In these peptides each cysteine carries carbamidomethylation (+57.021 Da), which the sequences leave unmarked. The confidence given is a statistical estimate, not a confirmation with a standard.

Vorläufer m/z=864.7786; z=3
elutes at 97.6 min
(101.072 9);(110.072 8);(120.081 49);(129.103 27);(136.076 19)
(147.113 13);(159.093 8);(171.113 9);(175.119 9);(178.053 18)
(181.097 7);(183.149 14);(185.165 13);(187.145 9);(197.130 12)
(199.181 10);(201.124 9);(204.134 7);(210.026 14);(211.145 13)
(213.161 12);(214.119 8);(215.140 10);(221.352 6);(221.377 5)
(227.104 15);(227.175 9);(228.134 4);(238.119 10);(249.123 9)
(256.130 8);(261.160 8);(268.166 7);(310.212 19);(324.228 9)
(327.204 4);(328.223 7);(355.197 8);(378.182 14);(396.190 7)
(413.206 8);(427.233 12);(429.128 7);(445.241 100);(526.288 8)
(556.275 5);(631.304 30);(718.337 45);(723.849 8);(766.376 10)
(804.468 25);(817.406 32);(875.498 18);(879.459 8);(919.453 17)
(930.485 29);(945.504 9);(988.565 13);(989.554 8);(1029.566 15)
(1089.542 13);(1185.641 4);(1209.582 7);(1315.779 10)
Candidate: FTFLEQLESNPTGVVLVSGEPGSGK
P(correct): 99%
PTMs: none
Theoretical neutral mass: 2591.3119 Da
Precursor mass error: +0.8 ppm
Precursor neutral mass: 2591.314 Da
Order not shown by the fragments: F1-T2, L4-Q6, E8-N10, P11-T12, G13-V14, G19-E20, P21-S23
Labelled peaks:
- 147.113: y1 +K
- 204.134: y2 +G
- 445.241: y5 +PGS
- 631.304: y7 +GE
- 718.337: y8 +S
- 817.406: y9 +V
- 930.485: y10 +L
- 1029.566: y11 +V
- 1185.641: y13 +GV
- 249.123: b2 +FT
- 396.190: b3 +F
- 766.376: b6 +LEQ
- 879.459: b7 +L
- 1209.582: b10 +ESN
- 129.103: y1-H2O
- 427.233: y5-H2O
- 214.119: y5-H2O 2+
- 556.275: y6-H2O
- 378.182: b3-H2O
- 185.165: int(VL-CO)
- 213.161: int(VL)
- 227.104: int(EP)
- 238.119: int(PTG-H2O)
- 256.130: int(PTG)
- 261.160: int(FL)
- 355.197: int(PTGV)
- 101.072: imm Q
- 120.081: imm F

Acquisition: Sample origin: Homo sapiens. Sample conditions: material: colon tissue; method: LC-MS/MS, Q Exactive HF. Proteolysis: trypsin. These are HCD spectra.